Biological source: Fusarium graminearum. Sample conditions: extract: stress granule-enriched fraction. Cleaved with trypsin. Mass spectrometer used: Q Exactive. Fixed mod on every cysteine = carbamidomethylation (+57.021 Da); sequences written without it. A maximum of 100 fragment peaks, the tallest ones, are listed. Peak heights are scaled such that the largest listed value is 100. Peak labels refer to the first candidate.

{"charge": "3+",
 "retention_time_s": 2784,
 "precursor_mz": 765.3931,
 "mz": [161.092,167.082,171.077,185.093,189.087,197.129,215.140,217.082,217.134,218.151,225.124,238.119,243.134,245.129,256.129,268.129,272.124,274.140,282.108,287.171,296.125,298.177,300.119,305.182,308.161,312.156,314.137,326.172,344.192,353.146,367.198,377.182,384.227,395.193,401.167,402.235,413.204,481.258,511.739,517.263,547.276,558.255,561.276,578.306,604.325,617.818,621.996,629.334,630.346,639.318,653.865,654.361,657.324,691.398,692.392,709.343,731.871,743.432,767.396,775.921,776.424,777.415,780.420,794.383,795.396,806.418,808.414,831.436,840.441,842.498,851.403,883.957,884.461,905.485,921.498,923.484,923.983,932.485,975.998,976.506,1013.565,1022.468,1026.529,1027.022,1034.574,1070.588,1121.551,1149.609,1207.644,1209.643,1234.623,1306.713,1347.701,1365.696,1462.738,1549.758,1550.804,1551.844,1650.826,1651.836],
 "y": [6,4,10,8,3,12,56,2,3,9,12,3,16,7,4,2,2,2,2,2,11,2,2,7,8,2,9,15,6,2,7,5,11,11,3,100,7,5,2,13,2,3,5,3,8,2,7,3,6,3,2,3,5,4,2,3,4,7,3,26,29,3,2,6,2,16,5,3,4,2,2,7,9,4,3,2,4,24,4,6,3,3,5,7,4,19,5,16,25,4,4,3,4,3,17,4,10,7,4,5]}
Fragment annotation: 218.151 y2, 305.182 y3, 402.235 y4, 517.263 y5, 630.346 y6, 743.432 y7, 842.498 y8, 1013.565 y10, 1070.588 y11, 1207.644 y12, 604.325 y12^2, 1306.713 y13, 653.865 y13^2, 775.921 y15^2, 840.441 y16^2, 883.957 y17^2, 932.485 y18^2, 975.998 y19^2, 1026.529 y20^2, 243.134 b2, 287.171 y3-18, 384.227 y4-18, 831.436 y16-18^2, 923.484 y18-18^2, 225.124 b2-18, 326.172 b3-18, 413.204 b4-18, 215.140 a2, 161.092 int(TS-28), 167.082 int(SP-18), 171.077 int(TS-18), 185.093 int(SP), 189.087 int(TS), 217.082 int(SE), 217.134 int(PF-28), 238.119 int(PSA-18), 245.129 int(PF), 256.129 int(PSA), 272.124 int(SPS), 282.108 int(DPS-18), 296.125 int(PSE-18), 300.119 int(DPS), 314.137 int(PSE), 401.167 int(SPSE), 481.258 int(PFVH), 558.255 int(PSEPF), 657.324 int(PSEPFV), 654.361 y13^2 iso1, 776.424 y15^2 iso1, 884.461 y17^2 iso1, 923.983 y18-18^2 iso1, 976.506 y19^2 iso1, 1027.022 y20^2 iso1
Rank 1: ELTSPSEPFVHGGNVLIDPSAK
Estimated probability: 99%
Modifications: none; Precursor mass error: -0.7 ppm; Explained intensity: 70%; Bonds covered: 17 of 21; Protein: Mannose-1-phosphate guanyltransferase (MPG1, Q4I1Y5); Protein's organism: Gibberella zeae; Order not shown by the fragments: E1-L2, P8-F9, G13-N14, A21-K22